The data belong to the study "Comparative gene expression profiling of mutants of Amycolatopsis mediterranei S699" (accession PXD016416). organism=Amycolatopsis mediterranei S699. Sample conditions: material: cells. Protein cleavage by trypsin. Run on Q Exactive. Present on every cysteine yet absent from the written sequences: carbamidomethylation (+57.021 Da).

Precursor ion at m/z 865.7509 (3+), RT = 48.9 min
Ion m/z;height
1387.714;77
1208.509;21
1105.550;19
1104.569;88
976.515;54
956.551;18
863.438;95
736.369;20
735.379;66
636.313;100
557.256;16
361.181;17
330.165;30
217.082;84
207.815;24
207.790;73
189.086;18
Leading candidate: SEIFSTADDNQPSVQIQVFQGER (very likely)
Mods: none | Molecular formula: C111H171N31O41 | Precursor error: +2.3 ppm | Matched intensity: 79% | Backbone bonds with an ion: 9 of 22 | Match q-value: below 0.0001 | Source protein: Chaperone protein DnaK (dnaK, A0A9R0P7W7) | Organism: Amycolatopsis mediterranei | Order not shown by the fragments: S1-E2, F4-Q11, P12-V14, F19-Q20, G21-R23
Peak labels: 361.181 (y3) | 636.313 (y5) | 735.379 (y6) | 863.438 (y7) | 976.515 (y8) | 1104.569 (y9) | 1387.714 (y12) | 217.082 (b2) | 330.165 (b3) | 1208.509 (b11) | 189.086 (a2)